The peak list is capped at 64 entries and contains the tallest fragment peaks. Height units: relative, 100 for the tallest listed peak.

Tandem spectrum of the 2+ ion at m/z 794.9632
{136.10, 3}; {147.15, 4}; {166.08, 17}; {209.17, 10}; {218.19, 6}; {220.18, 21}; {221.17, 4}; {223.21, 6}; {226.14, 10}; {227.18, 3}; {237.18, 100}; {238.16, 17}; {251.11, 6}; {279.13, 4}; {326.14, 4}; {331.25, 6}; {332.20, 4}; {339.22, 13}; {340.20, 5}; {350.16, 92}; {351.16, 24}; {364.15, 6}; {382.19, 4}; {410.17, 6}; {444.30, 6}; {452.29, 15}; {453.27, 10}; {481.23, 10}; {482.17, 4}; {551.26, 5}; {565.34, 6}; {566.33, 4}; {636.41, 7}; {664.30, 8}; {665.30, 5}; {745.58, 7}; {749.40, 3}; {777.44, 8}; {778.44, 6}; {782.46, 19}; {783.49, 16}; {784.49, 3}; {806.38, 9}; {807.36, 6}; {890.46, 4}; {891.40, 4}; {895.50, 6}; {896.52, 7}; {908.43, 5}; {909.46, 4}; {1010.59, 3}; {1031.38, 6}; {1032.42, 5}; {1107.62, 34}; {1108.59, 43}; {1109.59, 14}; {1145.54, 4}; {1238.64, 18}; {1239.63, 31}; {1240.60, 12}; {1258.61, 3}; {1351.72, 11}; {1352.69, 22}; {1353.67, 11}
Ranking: {"VHIMPDIPQ(+0.98)IILAK": "fairly high, 90%"}
Mods: deamidation on Q9
Elemental formula: C74H125N17O19S
Precursor error: +3.8 ppm
Share of listed intensity explained: 57%
Bond coverage: 12 of 13
Protein match: Nebulin (NEB, P20929)
Organism: Homo sapiens
Measured neutral mass: 1587.912 Da
Order taken from the database: P5-D6
Peaks accounted for:
ion	m/z
y(1)	147.15
a(2)	209.17
y(2)	218.19
b(2)	237.18
y(3)	331.25
b(3)	350.16
b(3) iso1	351.16
y(4)	444.30
b(8)++	452.29
b(4)	481.23
b(4) iso1	482.17
y(13)++	745.58
y(7)	783.49
y(7) iso1	784.49
b(7)	806.38
y(8)	896.52
b(9)	1032.42
y(10)	1108.59
y(10) iso1	1109.59
b(10)	1145.54
y(11)	1239.63
b(11)	1258.61
y(12)	1352.69

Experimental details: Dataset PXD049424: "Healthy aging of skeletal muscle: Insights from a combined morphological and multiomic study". Sampled organism(s): Homo sapiens. Conditions of this sample: material: skeletal muscle biopsy; clinical group: healthy (no neuromuscular disorder); extract: whole tissue protein lysate, tryptic digest. The peptides result from digestion with trypsin. MS instrument: Orbitrap Fusion Lumos | fragmentation: HCD. The fragment scans are low resolution (about ±0.5 m/z).